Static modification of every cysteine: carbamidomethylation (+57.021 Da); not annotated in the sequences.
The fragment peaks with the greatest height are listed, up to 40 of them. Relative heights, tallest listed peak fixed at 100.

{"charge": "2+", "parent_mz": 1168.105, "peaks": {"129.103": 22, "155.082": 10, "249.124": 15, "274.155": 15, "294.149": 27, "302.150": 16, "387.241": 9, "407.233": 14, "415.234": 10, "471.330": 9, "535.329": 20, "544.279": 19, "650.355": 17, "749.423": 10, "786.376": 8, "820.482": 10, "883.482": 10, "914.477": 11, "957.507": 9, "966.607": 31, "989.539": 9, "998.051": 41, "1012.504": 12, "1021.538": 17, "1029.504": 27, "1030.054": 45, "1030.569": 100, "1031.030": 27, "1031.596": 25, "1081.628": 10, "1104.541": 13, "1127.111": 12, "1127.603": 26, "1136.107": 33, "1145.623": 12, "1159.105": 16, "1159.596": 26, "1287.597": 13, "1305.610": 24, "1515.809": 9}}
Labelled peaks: {"129.103": "y1-H2O", "249.124": "a2", "294.149": "y2", "302.150": "FPG internal", "407.233": "y3", "415.234": "PGFL internal", "471.330": "y4-CH4SO", "535.329": "y4", "544.279": "PGFLE internal", "650.355": "y5", "749.423": "y6", "998.051": "y18-CH4SO 2+", "1021.538": "b18 2+", "1030.054": "y18 2+", "1081.628": "y10-CH4SO", "1127.603": "y10-H2O", "1136.107": "p-CH4SO 2+", "1145.623": "y10", "1159.105": "p-H2O 2+", "1159.596": "p-NH3 2+", "1287.597": "b11-H2O", "1305.610": "b11", "1515.809": "y13"}
Putative peptide: EFPGFLENQKDPLAVDKIM(+15.99)K (90%)
Mods: oxidation on M19 | Elemental formula: C106H167N25O32S | Monoisotopic mass: 2334.1930 Da | Matched intensity: 57% | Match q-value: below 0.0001 | From protein: Protein S100-A10 (S100A10, P60903) | Position in protein: 38-57 | Taxon: Homo sapiens | Neutral mass: 2334.195 Da

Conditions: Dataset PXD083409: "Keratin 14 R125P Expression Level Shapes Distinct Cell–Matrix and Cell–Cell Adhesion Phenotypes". Organism(s): Homo sapiens. Recorded for this sample: material: integrin adhesion complexes from keratinocytes; time: 72 h culture; extract: DTBP-crosslinked integrin adhesion complex isolation, in-gel trypsin digestion. Digestion enzyme: trypsin. Spectra were acquired on Q Exactive HF.